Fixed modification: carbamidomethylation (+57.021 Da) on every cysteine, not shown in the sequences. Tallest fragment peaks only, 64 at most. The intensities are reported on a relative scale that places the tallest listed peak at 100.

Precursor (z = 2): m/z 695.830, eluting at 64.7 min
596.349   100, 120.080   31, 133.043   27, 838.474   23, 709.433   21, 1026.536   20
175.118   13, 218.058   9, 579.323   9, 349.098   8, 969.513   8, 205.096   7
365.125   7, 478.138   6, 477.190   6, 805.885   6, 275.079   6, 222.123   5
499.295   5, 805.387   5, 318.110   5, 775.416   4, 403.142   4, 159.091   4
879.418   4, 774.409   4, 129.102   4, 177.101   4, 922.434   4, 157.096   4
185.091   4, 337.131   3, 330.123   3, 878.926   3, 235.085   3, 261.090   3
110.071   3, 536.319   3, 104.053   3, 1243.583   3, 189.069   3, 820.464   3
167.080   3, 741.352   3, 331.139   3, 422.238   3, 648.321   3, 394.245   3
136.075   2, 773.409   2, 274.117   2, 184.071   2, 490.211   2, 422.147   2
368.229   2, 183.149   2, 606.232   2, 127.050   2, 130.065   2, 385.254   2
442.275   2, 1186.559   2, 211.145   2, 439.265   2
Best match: FGCGMEIPGGPLR
Confidence: 99%
PTMs: only the fixed ones; Monoisotopic mass: 1389.6533 Da; Intensity explained: 76%; Backbone bonds with an ion: 11 of 12; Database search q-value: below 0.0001; From protein: Uncharacterized protein (NITMOv2_0519, A0A0K2G7Q4); Residues: 29-41; Order taken from the database: P11-L12
Labelled peaks:
y1	175.118
y3	385.254
y4	442.275
y5	499.295
y6	596.349
y7	709.433
y8	838.474
y9	969.513
y10	1026.536
y11	1186.559
y12	1243.583
b2	205.096
b3	365.125
b4	422.147
y3-NH3	368.229
y6-NH3	579.323
y8-H2O	820.464
a2	177.101
a3	337.131
internal IP-CO	183.149
internal GM	189.069
internal IP	211.145
internal GC	218.058
internal ME	261.090
internal GCG	275.079
internal GME	318.110
internal CGM	349.098
internal PGGPL	422.238
internal CGME	478.138
immonium M	104.053
immonium F	120.080
immonium C(cam)	133.043

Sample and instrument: The sample originates from Nitrospira moscoviensis. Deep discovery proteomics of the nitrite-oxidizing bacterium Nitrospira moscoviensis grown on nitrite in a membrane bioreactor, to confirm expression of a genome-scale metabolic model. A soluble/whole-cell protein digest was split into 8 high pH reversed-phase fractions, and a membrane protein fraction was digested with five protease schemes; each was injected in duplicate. Recorded for this sample: run type: fraction series; strain: M-1; genome: NZ_CP011801.1; material: cells; medium: NOB mineral salts medium with nitrite; setting: membrane bioreactor, steady state; extract: soluble protein fraction, high pH reversed-phase fractionated; fraction: high pH fraction 6. enzyme=trypsin. The spectra were recorded on Q Exactive.